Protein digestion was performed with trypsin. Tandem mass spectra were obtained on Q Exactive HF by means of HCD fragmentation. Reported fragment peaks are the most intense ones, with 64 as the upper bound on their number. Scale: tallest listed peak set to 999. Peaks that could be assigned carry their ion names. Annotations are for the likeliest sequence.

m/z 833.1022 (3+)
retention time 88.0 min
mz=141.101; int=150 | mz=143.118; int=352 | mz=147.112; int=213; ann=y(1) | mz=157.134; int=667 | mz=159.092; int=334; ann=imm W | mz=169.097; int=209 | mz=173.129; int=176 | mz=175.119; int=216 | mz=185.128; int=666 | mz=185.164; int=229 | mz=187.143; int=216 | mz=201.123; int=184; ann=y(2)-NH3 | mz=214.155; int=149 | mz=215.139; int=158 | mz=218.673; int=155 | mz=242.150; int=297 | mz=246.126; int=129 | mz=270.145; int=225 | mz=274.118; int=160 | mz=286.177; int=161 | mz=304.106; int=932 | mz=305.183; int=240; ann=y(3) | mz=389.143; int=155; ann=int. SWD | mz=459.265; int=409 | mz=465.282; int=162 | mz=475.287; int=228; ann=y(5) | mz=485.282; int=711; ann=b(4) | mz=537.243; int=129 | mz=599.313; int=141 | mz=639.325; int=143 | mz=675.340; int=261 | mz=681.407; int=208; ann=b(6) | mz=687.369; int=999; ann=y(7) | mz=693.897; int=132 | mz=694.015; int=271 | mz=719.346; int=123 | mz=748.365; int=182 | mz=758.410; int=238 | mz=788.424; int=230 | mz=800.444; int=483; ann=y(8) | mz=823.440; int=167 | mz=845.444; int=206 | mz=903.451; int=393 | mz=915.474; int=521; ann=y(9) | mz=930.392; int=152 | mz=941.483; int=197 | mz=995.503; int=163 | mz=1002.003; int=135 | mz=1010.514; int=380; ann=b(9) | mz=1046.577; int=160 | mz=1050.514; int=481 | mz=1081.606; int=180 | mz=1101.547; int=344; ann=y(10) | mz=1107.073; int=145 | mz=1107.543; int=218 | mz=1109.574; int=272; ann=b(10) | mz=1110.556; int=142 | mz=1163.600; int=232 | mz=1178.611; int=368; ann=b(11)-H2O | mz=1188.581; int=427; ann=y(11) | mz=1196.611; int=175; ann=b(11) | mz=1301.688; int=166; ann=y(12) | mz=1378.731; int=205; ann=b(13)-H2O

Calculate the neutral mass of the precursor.
Computed: 2496.285 Da. Method: (m/z − 1.00728) × 3.

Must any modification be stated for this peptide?
Nope.

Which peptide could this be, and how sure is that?
RSLQPVVDDVSLSWDLPDGLSAK (very strong)

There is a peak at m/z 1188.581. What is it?
The m/z 1188.581 peak is y(11), meaning the last 11 residues (SWDLPDGLSAK), charge 1+.

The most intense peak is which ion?
That's y(7) at m/z 687.369, in other words the last 7 residues (PDGLSAK), charge 1+.

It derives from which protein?
von Willebrand factor A domain-containing protein 5A (VWA5A, F1N0E6), residues 460 to 482.

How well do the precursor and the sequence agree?
The expected m/z is 833.1026, making the error -0.5 ppm.